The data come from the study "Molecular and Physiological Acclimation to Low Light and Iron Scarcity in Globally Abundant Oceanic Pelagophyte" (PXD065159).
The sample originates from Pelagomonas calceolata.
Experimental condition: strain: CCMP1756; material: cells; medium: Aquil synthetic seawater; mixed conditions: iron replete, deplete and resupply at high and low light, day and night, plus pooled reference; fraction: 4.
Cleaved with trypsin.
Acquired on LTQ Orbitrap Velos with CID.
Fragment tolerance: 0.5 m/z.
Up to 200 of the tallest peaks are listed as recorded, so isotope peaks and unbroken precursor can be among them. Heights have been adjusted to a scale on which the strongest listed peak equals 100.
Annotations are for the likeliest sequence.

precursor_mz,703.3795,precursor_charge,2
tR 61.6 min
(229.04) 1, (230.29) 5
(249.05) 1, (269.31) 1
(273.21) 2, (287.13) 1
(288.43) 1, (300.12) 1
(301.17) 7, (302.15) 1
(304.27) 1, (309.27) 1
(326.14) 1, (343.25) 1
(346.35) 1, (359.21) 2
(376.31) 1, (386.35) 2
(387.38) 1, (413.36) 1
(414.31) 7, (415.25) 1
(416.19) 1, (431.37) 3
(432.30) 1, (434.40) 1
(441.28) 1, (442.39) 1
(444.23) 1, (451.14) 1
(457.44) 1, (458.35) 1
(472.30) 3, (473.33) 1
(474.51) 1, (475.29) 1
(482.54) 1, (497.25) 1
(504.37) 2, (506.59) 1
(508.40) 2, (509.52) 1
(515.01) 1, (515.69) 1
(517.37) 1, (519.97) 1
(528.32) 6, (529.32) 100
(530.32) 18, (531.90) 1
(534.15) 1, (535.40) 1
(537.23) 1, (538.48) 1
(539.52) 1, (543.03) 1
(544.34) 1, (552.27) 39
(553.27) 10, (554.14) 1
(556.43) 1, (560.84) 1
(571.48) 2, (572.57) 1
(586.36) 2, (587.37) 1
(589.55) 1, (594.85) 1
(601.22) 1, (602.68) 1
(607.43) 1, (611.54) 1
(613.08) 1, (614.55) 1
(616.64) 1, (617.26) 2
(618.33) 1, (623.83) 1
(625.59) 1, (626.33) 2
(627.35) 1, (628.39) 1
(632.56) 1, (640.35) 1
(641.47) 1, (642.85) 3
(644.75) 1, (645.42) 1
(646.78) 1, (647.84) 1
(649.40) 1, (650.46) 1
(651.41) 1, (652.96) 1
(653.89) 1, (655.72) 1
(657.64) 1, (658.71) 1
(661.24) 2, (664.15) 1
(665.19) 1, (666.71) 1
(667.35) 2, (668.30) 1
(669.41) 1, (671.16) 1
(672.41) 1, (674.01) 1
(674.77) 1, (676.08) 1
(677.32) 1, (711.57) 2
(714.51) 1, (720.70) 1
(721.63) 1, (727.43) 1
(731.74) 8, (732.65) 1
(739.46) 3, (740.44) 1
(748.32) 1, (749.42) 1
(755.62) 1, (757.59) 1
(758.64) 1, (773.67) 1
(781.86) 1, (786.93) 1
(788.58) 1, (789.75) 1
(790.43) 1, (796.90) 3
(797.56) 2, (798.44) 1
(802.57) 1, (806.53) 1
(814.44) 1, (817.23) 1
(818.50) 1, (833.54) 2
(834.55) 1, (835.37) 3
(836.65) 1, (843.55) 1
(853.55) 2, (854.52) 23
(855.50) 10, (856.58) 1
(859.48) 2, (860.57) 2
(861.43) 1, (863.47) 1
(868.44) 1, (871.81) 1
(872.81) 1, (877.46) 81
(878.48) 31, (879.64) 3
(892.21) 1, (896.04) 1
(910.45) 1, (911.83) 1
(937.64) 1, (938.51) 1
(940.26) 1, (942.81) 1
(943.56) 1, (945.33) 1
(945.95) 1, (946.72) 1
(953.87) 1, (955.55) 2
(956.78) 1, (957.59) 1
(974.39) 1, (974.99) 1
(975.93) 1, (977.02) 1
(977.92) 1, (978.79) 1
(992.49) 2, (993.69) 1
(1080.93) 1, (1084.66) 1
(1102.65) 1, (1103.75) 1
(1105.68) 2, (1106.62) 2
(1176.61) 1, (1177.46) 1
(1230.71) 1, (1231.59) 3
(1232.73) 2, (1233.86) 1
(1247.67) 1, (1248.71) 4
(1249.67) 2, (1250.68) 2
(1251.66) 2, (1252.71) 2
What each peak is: 552.27 is y(4), 877.46 is y(7), 301.17 is b(1), 414.31 is b(2), 529.32 is b(3), 739.46 is b(5), 854.52 is b(6), 955.55 is b(7), 1231.59 is b(9), 860.57 is y(7)-NH3, 273.21 is a(1), 415.25 is b(2) M+1, 530.32 is b(3) M+1, 740.44 is b(5) M+1, 855.50 is b(6) M+1, 861.43 is y(7)-NH3 M+1, 878.48 is y(7) M+1, 1232.73 is b(9) M+1
Match: (tmt)-ALDPLDTFER (confidence 99%)
Elemental formula: C60[13C]4H101N14[15N]O20
Precursor mass error: -0.5 ppm
Share of listed intensity explained: 64%
Cleavages seen: 7 of 9
Neutral mass: 1404.744 Da
Order taken from the database: P4-L5, F8-E9